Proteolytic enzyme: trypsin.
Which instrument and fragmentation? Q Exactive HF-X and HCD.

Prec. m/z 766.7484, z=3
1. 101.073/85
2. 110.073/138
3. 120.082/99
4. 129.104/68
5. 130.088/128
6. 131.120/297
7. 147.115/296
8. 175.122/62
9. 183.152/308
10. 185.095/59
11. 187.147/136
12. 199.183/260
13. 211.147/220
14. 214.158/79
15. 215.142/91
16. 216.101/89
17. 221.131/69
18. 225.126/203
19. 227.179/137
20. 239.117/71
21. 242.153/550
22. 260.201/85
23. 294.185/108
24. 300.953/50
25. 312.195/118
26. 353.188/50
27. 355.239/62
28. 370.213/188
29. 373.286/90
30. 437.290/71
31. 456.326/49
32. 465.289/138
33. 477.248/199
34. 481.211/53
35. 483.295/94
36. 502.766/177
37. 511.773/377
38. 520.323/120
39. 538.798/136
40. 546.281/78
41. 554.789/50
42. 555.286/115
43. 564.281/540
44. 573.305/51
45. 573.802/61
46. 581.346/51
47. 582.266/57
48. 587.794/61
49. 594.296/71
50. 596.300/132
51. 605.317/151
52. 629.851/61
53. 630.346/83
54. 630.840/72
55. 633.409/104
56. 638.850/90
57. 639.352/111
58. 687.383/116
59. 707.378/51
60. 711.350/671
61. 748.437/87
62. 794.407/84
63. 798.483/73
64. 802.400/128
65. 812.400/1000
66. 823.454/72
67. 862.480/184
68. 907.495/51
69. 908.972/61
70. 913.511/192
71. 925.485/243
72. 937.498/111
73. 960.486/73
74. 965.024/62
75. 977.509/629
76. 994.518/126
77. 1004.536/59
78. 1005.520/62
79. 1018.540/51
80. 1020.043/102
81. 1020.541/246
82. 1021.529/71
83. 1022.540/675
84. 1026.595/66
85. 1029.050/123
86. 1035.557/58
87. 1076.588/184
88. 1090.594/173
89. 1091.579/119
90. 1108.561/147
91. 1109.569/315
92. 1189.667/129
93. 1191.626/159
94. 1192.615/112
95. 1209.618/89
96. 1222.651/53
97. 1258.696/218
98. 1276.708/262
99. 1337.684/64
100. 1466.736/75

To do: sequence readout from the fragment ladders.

At charge 3+, a precursor m/z of 766.7484 gives a neutral mass of 2297.223 Da.

Take water plus a proton (19.018) as the start and read the y series from the C-terminus:
y1 175.122: +156.104 = R
y 477.248: +302.126 = a gap (residues unknown)
y 564.281: +87.033 = S
y 711.350: +147.069 = F
y 812.400: +101.050 = T
y 925.485: +113.085 = L/I
y 1022.540: +97.055 = P
y 1109.569: +87.029 = S
y 1222.651: +113.082 = L/I
y 1337.684: +115.033 = D
y 1466.736: +129.052 = E
Remaining mass between the last y ion and MH+: 831.49 = a gap (residues unknown)

The b series is read from the N-terminus and starts from a proton (1.007):
b2 242.153: +241.146 = perhaps L/I + Q (order unknown)
b3 370.213: +128.060 = Q
b4 483.295: +113.082 = L/I
b 1076.588: +593.293 = a gap (residues unknown)
b 1189.667: +113.079 = L/I
b 1276.708: +87.041 = S

Between the cleavages of b 483.295 and y 1466.736, by the precursor mass: 349.21 = a gap (residues unknown)

These steps get as far as [241.146]QL[349.21]EDLSPLTFS[302.126]R, leaving the gaps open. L = Leu or Ile.

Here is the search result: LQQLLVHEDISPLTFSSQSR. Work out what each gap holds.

Gap 241.146 -> LQ (241.143)
Gap 349.21 -> LVH (349.211)
Gap 302.126 -> SQS (302.123)
Its calculated mass is 2297.202 Da, and the precursor gives 2297.223.

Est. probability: 0.99
What each peak is: y(7) 812.400; y(9) 1022.540; y(6) 711.350; b(2) 242.153; y(5) 564.281; y(9)++ 511.773; y(10) 1109.569; internal PL-CO 183.152; b(11) 1276.708; y(18)-NH3++ 1020.541; y(8) 925.485; internal PL 211.147; b(11)-H2O 1258.696; b(2)-NH3 225.126; y(4) 477.248; b(3) 370.213; b(9) 1076.588; y(9)-H2O++ 502.766; b(4)-H2O 465.289; imm(H) 110.073; internal LT-CO 187.147; b(9)++ 538.798; b(10) 1189.667; y(14)++ 802.400; y(18)++ 1029.050; internal PLT 312.195; b(12)++ 687.383; y(10)++ 555.286; b(11)++ isotope 639.352; internal PLT-H2O 294.185; y(18)-H2O++ 1020.043; imm(F) 120.082; b(4) 483.295; internal LT 215.142; b(11)++ 638.850; internal SQ 216.101; imm(Q) 101.073; b(11)-NH3++ 630.346; a(2) 214.158; y(10)-H2O++ 546.281; y(13) 1466.736; y(12) 1337.684; internal QLL 355.239; y(9)-NH3 1005.520; y(1) 175.122; y(17)++ 965.024; b(11)-H2O++ 629.851; y(9)-H2O 1004.536; internal SP 185.095; y(11) 1222.651; internal VHED 481.211; b(3)-NH3 353.188
Likely also present: IITHPNFNGNTLDNDIM[Oxidation]LIK, charge 3, m/z 767.07; its peaks: y(1) 147.115; b(2) 227.179; y(2) 260.201; y(3) 373.286; y(4) 520.323; y(5) 633.409; y(6) 748.437; b(7) 823.454; y(7) 862.480; b(8) 937.498; y(8) 977.509; b(9) 994.518; y(9) 1090.594; b(10) 1108.561; b(11) 1209.618